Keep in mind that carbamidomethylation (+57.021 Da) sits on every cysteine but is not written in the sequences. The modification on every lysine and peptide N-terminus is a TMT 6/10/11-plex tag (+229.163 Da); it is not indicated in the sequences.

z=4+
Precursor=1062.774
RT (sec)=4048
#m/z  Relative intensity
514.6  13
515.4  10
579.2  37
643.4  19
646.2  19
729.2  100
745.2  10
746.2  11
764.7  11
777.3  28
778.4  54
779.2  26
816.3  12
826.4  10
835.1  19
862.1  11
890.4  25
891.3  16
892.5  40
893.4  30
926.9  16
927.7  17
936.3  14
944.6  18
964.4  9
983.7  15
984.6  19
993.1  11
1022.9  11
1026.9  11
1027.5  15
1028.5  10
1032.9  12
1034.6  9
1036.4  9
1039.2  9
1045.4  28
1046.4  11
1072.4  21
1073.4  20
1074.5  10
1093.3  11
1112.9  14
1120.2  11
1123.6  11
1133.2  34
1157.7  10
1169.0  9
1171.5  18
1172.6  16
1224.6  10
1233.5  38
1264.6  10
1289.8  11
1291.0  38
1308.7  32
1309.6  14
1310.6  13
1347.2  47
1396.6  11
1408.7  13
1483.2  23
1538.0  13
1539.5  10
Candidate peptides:
  DLGMMIHEQGDVIDSIEANVENAEVHVQQANQQLSR at M+1 - 45%
  DLGMMIHEQGDVIDSIEANVENAEVHVQ[+0.9840]QANQQLSR - 20%
  DLGMMIHEQGDVIDSIEANVEN[+0.9840]AEVHVQQANQQLSR - 10%
  DLGMMIHEQGDVIDSIEAN[+0.9840]VENAEVHVQQANQQLSR - 5%
Precursor neutral mass: 4247.067 Da (M+1 peak)
Annotated peaks under the best match: 729.2 [b11^2+]; 778.4 [b12^2+]; 892.5 [b14^2+]; 579.2 [b8^2+]; 1308.7 [y11]; 777.3 [b5]; 890.4 [b6]; 1072.4 [y9]; 835.1 [b13^2+]; 646.2 [b4]; 1171.5 [y10]; 944.6 [y8]; 891.3 [b6 isotope]; 1172.6 [y10 isotope]; 1027.5 [b7]; 1309.6 [y11 isotope]; 816.3 [y7]; 1032.9 [y18^2+]; 1396.6 [y25^2+]; 1157.7 [y31^3+]; 1028.5 [b7 isotope]; 745.2 [y6]

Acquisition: The analysed material came from Homo sapiens. Sample conditions: material: cells (streptavidin-enriched proximity-labeled proteins); genotype: doxycycline-inducible AT1R-APEX overexpression; extract: biotin-streptavidin enrichment; method: TMT multiplexed labeling, Orbitrap. The peptides come from proteins digested with trypsin. Tandem mass spectra were obtained by CID. Expect fragment mass errors of up to 0.5 m/z.